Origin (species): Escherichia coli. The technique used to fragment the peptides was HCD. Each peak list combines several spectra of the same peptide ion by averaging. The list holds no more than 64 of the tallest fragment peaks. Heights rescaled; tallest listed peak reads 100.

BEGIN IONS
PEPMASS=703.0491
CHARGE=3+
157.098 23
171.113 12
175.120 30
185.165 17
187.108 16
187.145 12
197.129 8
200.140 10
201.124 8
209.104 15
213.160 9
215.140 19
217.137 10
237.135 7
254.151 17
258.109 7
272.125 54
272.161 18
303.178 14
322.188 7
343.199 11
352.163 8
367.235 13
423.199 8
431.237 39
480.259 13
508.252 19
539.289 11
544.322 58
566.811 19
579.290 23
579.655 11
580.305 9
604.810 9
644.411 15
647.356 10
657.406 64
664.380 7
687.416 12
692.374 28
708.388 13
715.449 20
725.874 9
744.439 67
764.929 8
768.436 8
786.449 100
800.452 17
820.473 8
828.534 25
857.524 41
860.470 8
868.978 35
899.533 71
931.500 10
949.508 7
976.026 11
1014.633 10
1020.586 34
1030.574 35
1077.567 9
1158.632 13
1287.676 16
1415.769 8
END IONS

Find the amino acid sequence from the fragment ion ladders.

Neutral mass 2106.125 Da (precursor m/z 703.0491, 3+).

Starting from water plus a proton (19.018), the y series reads from the C-terminus:
y1 175.120: +156.102 = R
y2 303.178: +128.058 = Q
y3 431.237: +128.059 = Q
y4 544.322: +113.085 = L/I
y5 657.406: +113.084 = L/I
y6 786.449: +129.043 = E
y7 899.533: +113.084 = L/I
y8 1030.574: +131.041 = M
y9 1158.632: +128.058 = Q
y10 1287.676: +129.044 = E
y11 1415.769: +128.093 = K
MH+ exceeds the last y ion by 691.36, corresponding to an unassigned stretch

With a proton (1.007) as the starting point, the b ladder from the N-terminus reads:
b ion 157.098: +156.091 = a gap consistent with R, or G + V
b ion 272.125: +115.027 = D
b ion 508.252: +236.127 = a gap consistent with H + V
b ion 579.290: +71.038 = A
b ion 692.374: +113.084 = L/I
b ion 820.473: +128.099 = K
b ion 949.508: +129.035 = E
b ion 1077.567: +128.059 = Q

The steps fix (156.091 Da)D(236.127 Da)ALKEQMLELLQQR, where a mass stands for residues that they leave open. Leu and Ile weigh the same, so both are written L.

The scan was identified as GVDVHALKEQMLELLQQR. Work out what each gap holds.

156.091 Da is GV, whose residues add up to 156.090.
236.127 Da is VH, whose residues add up to 236.127.
Whole peptide: calculated 2106.126 Da, measured 2106.125.

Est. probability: 99%
Annotation: b2 157.098, y1 175.120, int HA 209.104, int VH 237.135, int EQ 258.109, b3 272.125, y2 303.178, int HAL 322.188, int DVH 352.163, int DVHA 423.199, y3 431.237, a5 480.259, b5 508.252, b10²⁺ 539.289, y4 544.322, b6 579.290, b11²⁺ 604.810, y5 657.406, a7 664.380, b7 692.374, y11²⁺ 708.388, b13²⁺ 725.874, y12²⁺ 764.929, y6-H2O 768.436, y6 786.449, y13²⁺ 800.452, b8 820.473, y14-NH3²⁺ 860.470, y14²⁺ 868.978, y7 899.533, b9-H2O 931.500, b9 949.508, y16²⁺ 976.026, y8 1030.574, b10 1077.567, y9 1158.632, y10 1287.676, y11 1415.769